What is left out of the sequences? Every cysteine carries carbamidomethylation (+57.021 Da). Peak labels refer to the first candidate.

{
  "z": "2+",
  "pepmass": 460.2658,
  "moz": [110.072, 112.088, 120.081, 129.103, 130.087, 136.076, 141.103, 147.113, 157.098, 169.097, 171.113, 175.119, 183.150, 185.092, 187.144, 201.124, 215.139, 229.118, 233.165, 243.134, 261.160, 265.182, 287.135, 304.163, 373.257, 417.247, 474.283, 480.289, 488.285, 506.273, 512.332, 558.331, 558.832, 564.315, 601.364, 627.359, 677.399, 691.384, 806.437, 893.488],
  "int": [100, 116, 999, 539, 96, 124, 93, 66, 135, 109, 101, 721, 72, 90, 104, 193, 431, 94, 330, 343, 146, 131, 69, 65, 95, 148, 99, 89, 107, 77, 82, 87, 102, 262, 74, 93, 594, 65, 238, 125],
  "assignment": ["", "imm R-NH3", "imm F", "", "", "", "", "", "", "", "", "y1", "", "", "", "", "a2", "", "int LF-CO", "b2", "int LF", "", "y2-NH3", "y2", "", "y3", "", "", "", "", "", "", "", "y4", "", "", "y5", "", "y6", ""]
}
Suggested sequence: IELFLER (secure, 99%)
Calculated monoisotopic mass: 918.5175 Da
Precursor error: -0.5 ppm
Share of listed intensity explained: 59%
Bond coverage: 6 of 6
Measured neutral mass: 918.517 Da

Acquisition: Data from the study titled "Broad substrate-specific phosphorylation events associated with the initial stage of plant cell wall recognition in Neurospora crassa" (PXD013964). The material is from Neurospora crassa. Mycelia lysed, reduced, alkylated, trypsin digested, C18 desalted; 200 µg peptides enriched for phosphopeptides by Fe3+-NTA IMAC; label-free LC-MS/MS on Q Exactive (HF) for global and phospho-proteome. Sample conditions: strain: FGSC 2489; genotype: wild type; medium: Vogel's salts, pre-grown on 2% sucrose; treatment: D-galacturonic acid + L-rhamnose; dose: 1 mM each; time: 2 minute. Protein cleavage by trypsin.